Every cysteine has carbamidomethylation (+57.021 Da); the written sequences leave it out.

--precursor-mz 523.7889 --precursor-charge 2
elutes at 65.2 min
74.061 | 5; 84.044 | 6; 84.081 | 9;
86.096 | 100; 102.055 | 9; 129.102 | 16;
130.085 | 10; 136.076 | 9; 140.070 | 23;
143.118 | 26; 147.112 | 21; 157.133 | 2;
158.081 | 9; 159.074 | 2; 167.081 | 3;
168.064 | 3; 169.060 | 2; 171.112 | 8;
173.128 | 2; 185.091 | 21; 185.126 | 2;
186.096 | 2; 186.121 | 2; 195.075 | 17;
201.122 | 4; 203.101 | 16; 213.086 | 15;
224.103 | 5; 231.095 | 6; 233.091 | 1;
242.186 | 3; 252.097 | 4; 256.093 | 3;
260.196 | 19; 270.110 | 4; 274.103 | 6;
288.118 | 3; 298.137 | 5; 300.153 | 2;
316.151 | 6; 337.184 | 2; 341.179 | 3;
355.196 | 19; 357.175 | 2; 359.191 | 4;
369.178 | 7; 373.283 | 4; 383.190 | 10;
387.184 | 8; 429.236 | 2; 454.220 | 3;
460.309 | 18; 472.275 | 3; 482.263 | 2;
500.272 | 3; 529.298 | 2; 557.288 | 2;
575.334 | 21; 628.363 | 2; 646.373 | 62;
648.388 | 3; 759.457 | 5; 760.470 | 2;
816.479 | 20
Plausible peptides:
1. ETGLADSLLK - 99%
PTMs: none; Error: -2.2 ppm; Intensity explained: 75%; Bond coverage: 8 of 9; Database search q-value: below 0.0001; Protein: Gamma-glutamyl phosphate reductase (PRO2, P54885); Residues: 57-66; Protein's organism: Saccharomyces cerevisiae; Observed mass: 1045.563 Da
Labelled peaks: y(1) 147.112, y(2) 260.196, y(3) 373.283, y(4) 460.309, y(5) 575.334, y(6) 646.373, y(7) 759.457, y(8) 816.479, b(2) 231.095, b(3) 288.118, y(1)-H2O 129.102, y(1)-NH3 130.085, y(2)-H2O 242.186, y(6)-H2O 628.363, b(2)-H2O 213.086, b(3)-H2O 270.110, b(4)-H2O 383.190, a(1) 102.055, a(2) 203.101, internal GL-CO 143.118, internal LA-CO 157.133, internal TG 159.074, internal GL 171.112, internal SL-CO 173.128, internal LA 185.126, internal SL 201.122, internal ADS-H2O 256.093, internal ADS 274.103, internal DSL-H2O 298.137, internal LAD 300.153, internal DSL 316.151, internal GLAD 357.175, internal LADS 387.184, Imm-T 74.061, Imm-E-H2O 84.044, Imm-K-NH3 84.081, Imm-L/I 86.096

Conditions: Taxon: Saccharomyces cerevisiae. For digestion, trypsin was used. Spectra were acquired by HCD fragmentation; the instrument was Q Exactive.